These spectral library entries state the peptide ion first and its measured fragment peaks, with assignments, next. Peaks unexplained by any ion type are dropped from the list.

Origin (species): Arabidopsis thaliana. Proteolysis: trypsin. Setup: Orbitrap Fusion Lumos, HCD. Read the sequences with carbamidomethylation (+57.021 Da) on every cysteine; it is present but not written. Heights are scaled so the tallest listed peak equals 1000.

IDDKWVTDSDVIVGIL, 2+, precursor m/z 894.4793
[157.0969,114] = internal VG
[159.0914,285] = Imm-W
[171.1122,523] = internal GI
[185.1645,269] = internal VI-28
[201.1226,168] = a2
[213.1592,262] = internal VI
[217.0811,109] = internal TD
[229.1179,241] = b2
[244.1287,135] = internal DK
[245.1856,274] = y2
[270.1807,576] = internal IVG
[401.2752,126] = y4
[419.1414,173] = internal TDSD
[472.2427,287] = b4
[579.2596,118] = b10-18^2
[588.2650,495] = b10^2
[637.7997,146] = b11^2
[638.2966,147] = b11^2+i
[658.3163,285] = b5
[739.3767,104] = b6-18
[757.3862,601] = b6
[858.4357,194] = b7
[1175.5208,1000] = b10
[1256.5825,176] = b11-18
[1274.5879,905] = b11
[1387.6721,276] = b12
[1543.7616,125] = b14
[1544.7565,144] = b14+i
How sure: confident, 99%